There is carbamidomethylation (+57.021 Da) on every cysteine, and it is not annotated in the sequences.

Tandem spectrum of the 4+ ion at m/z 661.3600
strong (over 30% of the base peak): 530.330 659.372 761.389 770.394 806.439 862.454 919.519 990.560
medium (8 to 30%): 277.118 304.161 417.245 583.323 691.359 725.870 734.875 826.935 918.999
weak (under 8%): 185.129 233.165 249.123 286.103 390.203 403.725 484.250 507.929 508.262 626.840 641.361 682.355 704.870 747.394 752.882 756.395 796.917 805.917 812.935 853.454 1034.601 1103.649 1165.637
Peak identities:
y2 +ER: 304.16
y3 +I: 417.25
y4 +I: 530.33
y5 +E: 659.37
y6 +F: 806.44
y6++: 403.73
y7 +I: 919.52
y8 +A: 990.56
y9 +I: 1103.65
b9: 1034.60
b10 +M: 1165.64
b10++: 583.32
b11++ +S: 626.84
b12++ +E: 691.36
b13++ +S: 734.88
b14++ +A: 770.39
b15++ +I: 826.94
b16++ +A: 862.45
b17++ +I: 919.00
y5-H2O: 641.36
b12-H2O++: 682.36
b13-H2O++: 725.87
b14-H2O++: 761.39
b16-H2O++: 853.45
int(AI): 185.13
int(FE-CO): 249.12
int(FE): 277.12
int(IFE): 390.20
Peptide: KIGKHELDIMSESAIAIFEIIER [firm, 99%]
Modified residues: none
Calculated mass: 2641.4149 Da
Mass error: -1.5 ppm
Backbone bonds with an ion: 13 of 22
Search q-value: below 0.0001
From protein: PurE domain-containing protein (NEMVEDRAFT_v1g142804, A7T273)
Species: Nematostella vectensis
Observed mass: 2641.411 Da
Residues whose order the peaks leave open: K1-I9, E22-R23

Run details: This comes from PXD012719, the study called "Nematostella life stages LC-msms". The sample was prepared from Nematostella vectensis. Enzyme: trypsin. Recorded with HCD fragmentation (instrument: Q Exactive).